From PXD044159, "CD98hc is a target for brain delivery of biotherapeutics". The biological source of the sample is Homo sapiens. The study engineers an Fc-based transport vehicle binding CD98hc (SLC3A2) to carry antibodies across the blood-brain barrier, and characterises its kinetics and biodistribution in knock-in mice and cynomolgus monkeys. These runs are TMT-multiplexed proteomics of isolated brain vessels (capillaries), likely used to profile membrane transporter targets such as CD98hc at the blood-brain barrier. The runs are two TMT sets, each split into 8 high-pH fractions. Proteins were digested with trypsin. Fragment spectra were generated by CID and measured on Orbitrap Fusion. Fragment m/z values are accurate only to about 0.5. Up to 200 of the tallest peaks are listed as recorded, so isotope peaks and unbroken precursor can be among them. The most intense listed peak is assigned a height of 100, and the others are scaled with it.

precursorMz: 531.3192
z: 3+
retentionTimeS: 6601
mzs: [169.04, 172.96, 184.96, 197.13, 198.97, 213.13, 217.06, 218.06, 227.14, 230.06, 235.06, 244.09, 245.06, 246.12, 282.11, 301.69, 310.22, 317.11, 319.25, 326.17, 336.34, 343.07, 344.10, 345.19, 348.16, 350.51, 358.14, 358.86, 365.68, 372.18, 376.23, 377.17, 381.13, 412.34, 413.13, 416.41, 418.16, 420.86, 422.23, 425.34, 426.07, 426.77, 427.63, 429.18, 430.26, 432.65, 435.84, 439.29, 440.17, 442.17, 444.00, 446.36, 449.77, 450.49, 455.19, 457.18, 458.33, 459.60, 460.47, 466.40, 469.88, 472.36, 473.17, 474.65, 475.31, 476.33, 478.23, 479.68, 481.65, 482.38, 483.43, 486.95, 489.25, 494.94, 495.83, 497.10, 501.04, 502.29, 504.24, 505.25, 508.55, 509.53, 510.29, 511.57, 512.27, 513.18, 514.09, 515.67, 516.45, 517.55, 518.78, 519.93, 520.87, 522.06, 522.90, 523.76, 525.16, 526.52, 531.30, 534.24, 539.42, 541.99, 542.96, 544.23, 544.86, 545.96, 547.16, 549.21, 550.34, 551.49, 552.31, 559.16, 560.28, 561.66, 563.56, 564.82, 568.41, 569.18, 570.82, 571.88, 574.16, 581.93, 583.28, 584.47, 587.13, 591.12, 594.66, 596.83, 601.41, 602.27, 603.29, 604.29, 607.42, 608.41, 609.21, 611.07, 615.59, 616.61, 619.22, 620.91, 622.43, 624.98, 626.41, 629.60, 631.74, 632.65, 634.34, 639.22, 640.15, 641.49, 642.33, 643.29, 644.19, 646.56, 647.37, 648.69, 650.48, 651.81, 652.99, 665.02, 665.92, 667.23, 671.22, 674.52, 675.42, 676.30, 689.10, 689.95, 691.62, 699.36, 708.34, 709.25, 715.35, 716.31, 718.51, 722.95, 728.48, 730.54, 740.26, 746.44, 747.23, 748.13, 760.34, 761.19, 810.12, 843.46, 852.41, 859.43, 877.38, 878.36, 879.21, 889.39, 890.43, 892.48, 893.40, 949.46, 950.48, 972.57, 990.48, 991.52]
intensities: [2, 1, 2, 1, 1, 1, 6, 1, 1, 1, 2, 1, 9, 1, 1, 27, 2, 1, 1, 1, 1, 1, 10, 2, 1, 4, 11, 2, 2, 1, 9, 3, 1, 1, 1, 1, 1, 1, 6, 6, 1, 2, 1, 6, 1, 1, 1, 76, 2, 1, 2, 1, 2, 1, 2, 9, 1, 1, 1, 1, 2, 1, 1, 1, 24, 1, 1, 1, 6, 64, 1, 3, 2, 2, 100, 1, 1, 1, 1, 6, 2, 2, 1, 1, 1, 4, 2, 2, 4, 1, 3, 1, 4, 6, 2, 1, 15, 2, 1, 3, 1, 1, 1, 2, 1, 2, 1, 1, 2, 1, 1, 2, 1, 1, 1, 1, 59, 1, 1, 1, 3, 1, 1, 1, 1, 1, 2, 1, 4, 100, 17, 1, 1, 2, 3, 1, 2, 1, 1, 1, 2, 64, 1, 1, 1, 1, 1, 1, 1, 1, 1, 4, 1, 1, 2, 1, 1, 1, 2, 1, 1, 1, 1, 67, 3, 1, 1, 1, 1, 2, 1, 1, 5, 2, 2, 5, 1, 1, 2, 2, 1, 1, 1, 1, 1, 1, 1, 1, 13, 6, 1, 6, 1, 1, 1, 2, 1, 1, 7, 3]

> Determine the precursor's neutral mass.
Multiplying (m/z − 1.00728) by 3 gives a neutral mass of 1590.936 Da.

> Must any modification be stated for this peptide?
Yes, it bears a TMT 6/10/11-plex tag on K12.

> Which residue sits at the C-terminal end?
Lysine, written K.

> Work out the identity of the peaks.
a_2 217.06 | b_2 245.06 | y_3++ 301.69 | b_3 344.10 | y_1-H2O or y_4++ 358.14 | y_1 376.23 | y_1 isotope 377.17 | a_4 429.18 | b_8++ 439.29 | b_4 457.18 | b_4 isotope 458.33 | y_6++ 475.31 | y_11+++ 482.38 | b_9++ 495.83 | y_2 505.25 | y_8++ 568.41 | y_3 602.27 | y_3 isotope 603.29 | y_9++ 624.98 | b_6 643.29 | b_6 isotope 644.19 | y_10++ 674.52 | y_4 715.35 | y_4 isotope 716.31 | y_11++ 722.95 | b_8 877.38 | b_8 isotope 878.36 | b_9 990.48 | b_9 isotope 991.52

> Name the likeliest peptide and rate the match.
FPVISVPHLPEK(+229.16) (confidence 0.99)

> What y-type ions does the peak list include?
y1, y2, y3, y4, y6, y8, y9, y10 and y11.

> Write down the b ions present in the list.
b2, b3, b4, b6, b8 and b9.

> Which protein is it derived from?
Sorting nexin-18 (SNX18, Q96RF0), residues 327 to 338.

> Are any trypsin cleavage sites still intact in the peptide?
No site was missed.